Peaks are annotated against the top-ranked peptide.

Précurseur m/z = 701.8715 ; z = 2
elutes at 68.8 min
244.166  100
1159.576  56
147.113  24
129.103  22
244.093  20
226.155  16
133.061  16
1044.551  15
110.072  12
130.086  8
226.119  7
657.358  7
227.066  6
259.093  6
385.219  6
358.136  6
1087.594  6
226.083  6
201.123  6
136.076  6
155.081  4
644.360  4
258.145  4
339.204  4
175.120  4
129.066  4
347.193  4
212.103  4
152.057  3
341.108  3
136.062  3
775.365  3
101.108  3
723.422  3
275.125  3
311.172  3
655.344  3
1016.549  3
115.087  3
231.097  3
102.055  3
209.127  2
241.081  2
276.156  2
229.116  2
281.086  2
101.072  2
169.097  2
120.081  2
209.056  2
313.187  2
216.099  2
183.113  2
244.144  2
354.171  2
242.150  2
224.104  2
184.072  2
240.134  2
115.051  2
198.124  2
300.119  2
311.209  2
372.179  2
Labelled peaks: [(101.072, "imm. Q"), (101.108, "imm. K"), (129.103, "y1-H2O+"), (130.086, "y1-NH3+"), (136.076, "imm. Y"), (147.113, "y1+"), (201.123, "a2+"), (226.155, "y2-H2O+"), (229.116, "b2+"), (242.150, "internal LQ"), (244.166, "y2+"), (339.204, "internal PLQ"), (385.219, "b3+"), (644.360, "y11++"), (723.422, "b6+"), (1016.549, "a9+"), (1044.551, "b9+"), (1159.576, "b10+")]
Best match: DLRPLQYSADPK
How sure: 0.99
Modified residues: none
Chemical formula: C62H99N17O20
Error: +2.3 ppm
Bonds covered: 7 of 11
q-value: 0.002
Protein match: MICOS complex subunit MIC60-2 (immt-2, Q9XXN2)
Protein positions: 82-93
Organism: Caenorhabditis elegans

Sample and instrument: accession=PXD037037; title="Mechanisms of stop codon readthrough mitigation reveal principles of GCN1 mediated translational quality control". Species in the dataset: Caenorhabditis elegans and Homo sapiens. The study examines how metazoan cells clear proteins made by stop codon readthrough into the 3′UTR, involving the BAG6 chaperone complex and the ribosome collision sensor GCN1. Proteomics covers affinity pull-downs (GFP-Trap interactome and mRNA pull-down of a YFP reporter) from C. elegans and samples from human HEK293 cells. Proteins were subjected to digestion with trypsin. Acquired on Q Exactive HF with HCD.